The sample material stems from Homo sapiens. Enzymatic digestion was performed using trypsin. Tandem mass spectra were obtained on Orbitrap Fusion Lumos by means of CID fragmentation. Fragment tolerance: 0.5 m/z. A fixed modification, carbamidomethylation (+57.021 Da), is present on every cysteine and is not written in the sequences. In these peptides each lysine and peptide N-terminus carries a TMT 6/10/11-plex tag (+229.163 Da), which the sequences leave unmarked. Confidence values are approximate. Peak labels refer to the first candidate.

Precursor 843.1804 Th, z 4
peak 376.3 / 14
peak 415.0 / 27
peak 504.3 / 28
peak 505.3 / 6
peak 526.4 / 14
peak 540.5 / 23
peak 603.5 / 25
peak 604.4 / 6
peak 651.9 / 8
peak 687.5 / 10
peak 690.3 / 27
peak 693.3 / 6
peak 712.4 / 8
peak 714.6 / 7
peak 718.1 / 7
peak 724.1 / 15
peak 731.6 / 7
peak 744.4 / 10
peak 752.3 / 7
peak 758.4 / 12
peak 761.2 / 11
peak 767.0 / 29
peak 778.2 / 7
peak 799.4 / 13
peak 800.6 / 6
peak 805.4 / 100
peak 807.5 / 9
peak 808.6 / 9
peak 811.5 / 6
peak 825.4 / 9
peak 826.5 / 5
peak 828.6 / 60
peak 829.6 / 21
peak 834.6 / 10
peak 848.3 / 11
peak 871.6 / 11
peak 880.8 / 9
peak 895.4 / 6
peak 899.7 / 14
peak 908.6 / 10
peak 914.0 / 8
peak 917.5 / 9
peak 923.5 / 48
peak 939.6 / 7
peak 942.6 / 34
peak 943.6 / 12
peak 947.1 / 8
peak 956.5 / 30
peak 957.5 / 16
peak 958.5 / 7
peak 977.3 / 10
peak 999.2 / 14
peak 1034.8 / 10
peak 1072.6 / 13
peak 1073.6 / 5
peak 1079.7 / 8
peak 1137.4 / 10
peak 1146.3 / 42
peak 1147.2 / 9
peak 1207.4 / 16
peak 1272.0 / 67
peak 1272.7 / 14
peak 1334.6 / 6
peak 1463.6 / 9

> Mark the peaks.
y1+ +K at 376.3, y2+ +Q at 504.3, y3+ +V at 603.5, y4+ +Q at 731.6, y5+ +P at 828.6, y5++ at 415.0, y7+ +DE at 1072.6, y11++ at 778.2, y12++ +L at 834.6, y17++ at 1146.3, y21+++ at 895.4, b5+ at 687.5, b6+ +A at 758.4, b9+ +LAH at 1079.7, b9++ at 540.5, b13++ at 808.6, b15++ +SL at 908.6, b16++ +H at 977.3, b17++ +D at 1034.8, b17+++ at 690.3, b19+++ +TE at 767.0, b20++ +D at 1207.4, b20+++ at 805.4, b21++ +E at 1272.0, b21+++ at 848.3, b22+++ +P at 880.8, b23+++ +Q at 923.5, b25+++ +VQ at 999.2, y5-NH3+ at 811.5, y6-H2O+ at 939.6, b15-H2O++ at 899.7, b7+ or y20+++ at 871.6, y14++ or b8+ at 942.6, y2+ isotope at 505.3, y3+ isotope at 604.4, y5+ isotope at 829.6, y7+ isotope at 1073.6

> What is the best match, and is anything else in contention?
VTAGEALAHPYFESLHDTEDEPQVQK, probability 99%

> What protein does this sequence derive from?
Mitogen-activated protein kinase 12 (MAPK12, P53778), residues 300 to 325.